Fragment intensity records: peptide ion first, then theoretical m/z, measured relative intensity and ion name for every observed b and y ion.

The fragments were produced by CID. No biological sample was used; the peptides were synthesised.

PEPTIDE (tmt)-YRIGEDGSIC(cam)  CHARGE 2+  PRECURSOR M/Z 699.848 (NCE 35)
292.133	1	y_2
393.234	1	b_1
424.745	7	b_5++
482.258	100	b_6++
510.769	5	b_7++
549.335	3	b_2
551.213	1	y_5
554.285	11	b_8++
610.827	25	b_9++
662.419	4	b_3
680.256	2	y_6
719.440	1	b_4
848.483	2	b_5
963.510	6	b_6
1006.462	2	y_9
1107.563	4	b_8
1220.647	4	b_9

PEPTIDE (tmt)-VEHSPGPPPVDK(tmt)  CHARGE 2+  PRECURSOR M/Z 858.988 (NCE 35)
329.239	10	b_1
376.276	46	y_1
441.268	2	y_6++
458.281	26	b_2
491.303	7	y_2
518.305	4	y_8++
561.821	1	y_9++
590.371	2	y_3
595.340	29	b_3
613.840	2	b_10++
630.351	2	y_10++
671.354	2	b_11++
682.372	74	b_4
687.424	8	y_4
694.872	2	y_11++
779.425	6	b_5
784.477	14	y_5
836.446	23	b_6
881.529	32	y_6
933.499	3	b_7
938.551	22	y_7
1030.552	1	b_8
1035.604	100	y_8
1122.636	14	y_9
1226.673	5	b_10
1259.695	11	y_10
1341.700	34	b_11
1388.737	4	y_11

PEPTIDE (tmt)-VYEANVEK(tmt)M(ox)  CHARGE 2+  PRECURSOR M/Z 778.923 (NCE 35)
329.239	40	b_1
492.302	20	b_2
523.311	20	y_2
621.345	50	b_3
652.354	20	y_3
692.382	20	b_4
696.400	100	b_8++
751.422	10	y_4
806.425	20	b_5
865.465	10	y_5
905.493	30	b_6
936.502	30	y_6
1034.536	50	b_7
1065.545	10	y_7
1228.608	30	y_8

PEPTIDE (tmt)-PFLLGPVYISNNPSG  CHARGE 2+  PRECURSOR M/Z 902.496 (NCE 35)
260.124	9	y_3
474.291	18	b_2
575.242	36	y_6
587.375	27	b_3
688.326	45	y_7
700.460	91	b_4
757.481	18	b_5
851.389	55	y_8
854.534	36	b_6
953.602	73	b_7
1104.532	82	y_11
1116.666	45	b_8
1217.616	27	y_12
1229.750	100	b_9
1316.782	18	b_10
1330.700	18	y_13
1430.824	9	b_11
1544.867	73	b_12

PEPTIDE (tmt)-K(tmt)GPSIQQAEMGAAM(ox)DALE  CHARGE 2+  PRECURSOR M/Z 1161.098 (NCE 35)
587.428	31	b_1
594.244	3	y_5
644.450	6	b_2
699.411	40	b_9++
764.932	26	b_10++
793.340	43	y_8
828.534	46	b_4
864.479	100	b_13++
924.380	9	y_9
937.997	23	b_14++
941.618	20	b_5
995.511	77	b_15++
1031.029	100	b_16++
1053.423	6	y_10
1069.677	26	b_6
1087.571	63	b_17++
1124.460	6	y_11
1197.736	23	b_7
1268.773	23	b_8
1397.815	37	b_9
1528.856	31	b_10
1585.877	9	b_11
1656.914	17	b_12
1727.951	9	b_13
1734.767	6	y_17

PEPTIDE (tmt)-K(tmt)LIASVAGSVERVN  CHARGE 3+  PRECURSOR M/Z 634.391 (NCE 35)
294.218	24	b_1++
350.760	54	b_2++
388.230	6	y_3
407.302	100	b_3++
416.220	1	y_8++
442.820	79	b_4++
465.754	1	y_9++
486.336	83	b_5++
509.270	2	y_10++
517.273	8	y_4
535.871	78	b_6++
544.788	2	y_11++
571.389	85	b_7++
587.428	9	b_1
599.900	56	b_8++
601.330	15	y_12++
616.341	16	y_5
643.416	26	b_9++
657.872	3	y_13++
692.950	9	b_10++
700.512	7	b_2
703.373	12	y_6
757.471	38	b_11++
760.395	48	y_7
813.596	9	b_3
831.432	62	y_8
835.522	5	b_12++
884.633	12	b_4
930.500	8	y_9
971.665	6	b_5
1017.532	15	y_10
1070.734	2	b_6
1088.569	17	y_11
1201.654	3	y_12
1314.738	2	y_13

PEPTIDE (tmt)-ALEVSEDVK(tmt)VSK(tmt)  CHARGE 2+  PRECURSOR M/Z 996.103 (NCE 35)
301.207	10	b_1
376.276	15	y_1
414.291	14	b_2
463.308	23	y_2
543.334	61	b_3
562.376	18	y_3
567.368	3	y_6++
631.890	2	y_7++
642.402	29	b_4
675.406	8	y_8++
715.419	16	b_9++
724.940	23	y_9++
729.434	13	b_5
764.953	16	b_10++
789.461	7	y_10++
808.469	11	b_11++
846.003	20	y_11++
858.477	19	b_6
919.634	40	y_4
973.504	100	b_7
1018.703	89	y_5
1072.572	15	b_8
1133.729	25	y_6
1262.772	12	y_7
1349.804	54	y_8
1429.830	26	b_9
1448.872	30	y_9
1528.899	25	b_10
1577.915	18	y_10
1615.931	9	b_11
1690.999	12	y_11

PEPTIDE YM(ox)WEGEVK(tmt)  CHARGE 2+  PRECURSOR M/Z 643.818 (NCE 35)
311.106	30	b_2
331.208	2	y_4++
376.276	71	y_1
475.344	55	y_2
488.769	14	y_6++
497.185	22	b_3
562.286	9	y_7++
604.387	18	y_3
626.228	54	b_4
661.408	84	y_4
683.249	4	b_5
790.451	35	y_5
812.292	22	b_6
911.360	29	b_7
976.530	100	y_6

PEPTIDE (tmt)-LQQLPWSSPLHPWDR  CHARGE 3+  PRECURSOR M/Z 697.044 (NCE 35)
287.143	2	y_4++
290.146	2	y_2
343.254	10	b_1
355.672	13	y_5++
412.214	2	y_6++
460.741	13	y_7++
471.313	10	b_2
476.225	5	y_3
504.257	14	y_8++
547.773	7	y_9++
573.278	91	y_4
599.371	49	b_3
640.812	8	y_10++
689.339	3	y_11++
710.337	21	y_5
712.456	100	b_4
745.881	22	y_12++
758.927	55	b_11++
807.454	5	b_12++
809.508	6	b_5
823.421	9	y_6
873.939	6	y_14++
900.493	11	b_13++
920.474	57	y_7
958.007	39	b_14++
995.588	12	b_6
1007.506	17	y_8
1082.620	9	b_7
1094.538	20	y_9
1169.652	14	b_8
1280.617	4	y_10
1377.670	10	y_11
1379.788	13	b_10

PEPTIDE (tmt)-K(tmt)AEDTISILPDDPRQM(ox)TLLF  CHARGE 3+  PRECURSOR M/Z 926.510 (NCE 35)
394.258	2	b_3++
451.771	7	b_4++
493.302	1	y_4
502.295	6	b_5++
558.837	9	b_6++
587.428	2	b_1
602.353	36	b_7++
658.895	55	b_8++
674.832	4	y_11++
715.437	100	b_9++
731.374	3	y_12++
821.477	5	b_11++
878.990	56	b_12++
902.535	2	b_4
1003.582	2	b_5
1005.567	2	b_14++
1021.550	67	y_8
1116.667	3	b_6
1136.577	3	y_9
1193.638	1	b_17++
1203.698	2	b_7
1250.180	5	b_18++
1251.604	2	y_10
1316.783	5	b_8
1348.657	30	y_11
1429.867	8	b_9
1461.741	4	y_12
1661.857	1	y_14
1756.973	1	b_12

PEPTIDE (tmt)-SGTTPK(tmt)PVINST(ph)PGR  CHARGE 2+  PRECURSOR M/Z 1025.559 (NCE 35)
329.193	100	y_3
374.224	2	b_2
412.687	2	y_7++
475.271	12	b_3
510.747	3	y_9++
576.319	40	b_4
597.239	14	y_5
670.421	4	b_9++
673.372	8	b_5
689.376	27	y_10++
711.282	24	y_6
727.443	5	b_10++
737.903	9	y_11++
770.959	8	b_11++
788.427	6	y_12++
824.366	6	y_7
838.950	24	y_13++
861.466	14	b_12++
867.461	12	y_14++
923.435	20	y_8
938.503	33	b_14++
1030.630	31	b_6
1127.682	1	b_7
1226.751	15	b_8
1339.835	31	b_9
1377.745	22	y_10
1453.878	27	b_10
1474.798	43	y_11
1540.910	14	b_11
1575.846	6	y_12
1721.924	6	b_12
1733.915	5	y_14
1875.998	8	b_14

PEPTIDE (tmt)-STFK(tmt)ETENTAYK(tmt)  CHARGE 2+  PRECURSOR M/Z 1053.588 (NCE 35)
317.202	3	b_1
376.276	80	y_1
418.250	15	b_2
539.339	85	y_2
565.318	7	b_3
576.837	5	b_6++
592.803	1	y_8++
610.376	45	y_3
641.358	5	b_7++
698.380	16	b_8++
711.424	45	y_4
748.904	11	b_9++
771.432	21	y_9++
784.422	52	b_10++
825.467	91	y_5
844.967	18	y_10++
865.954	30	b_11++
895.490	100	y_11++
922.576	71	b_4
954.509	28	y_6
1055.557	3	y_7
1152.667	25	b_6
1184.600	52	y_8
1281.709	93	b_7
1395.752	39	b_8
1496.800	22	b_9
1541.858	14	y_9
1567.837	72	b_10
1688.926	14	y_10
1730.900	68	b_11
1789.974	11	y_11

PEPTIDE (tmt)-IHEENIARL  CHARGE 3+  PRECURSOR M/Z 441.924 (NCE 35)
240.660	31	b_2++
288.203	10	y_2
293.687	3	y_5++
305.182	55	b_3++
343.254	15	b_1
359.240	75	y_3
369.703	100	b_4++
422.730	13	y_7++
426.724	61	b_5++
472.324	25	y_4
480.313	82	b_2
483.266	21	b_6++
491.259	31	y_8++
518.785	6	b_7++
586.367	72	y_5
596.835	6	b_8++
609.356	8	b_3
715.410	28	y_6
738.398	3	b_4
844.452	6	y_7
852.441	1	b_5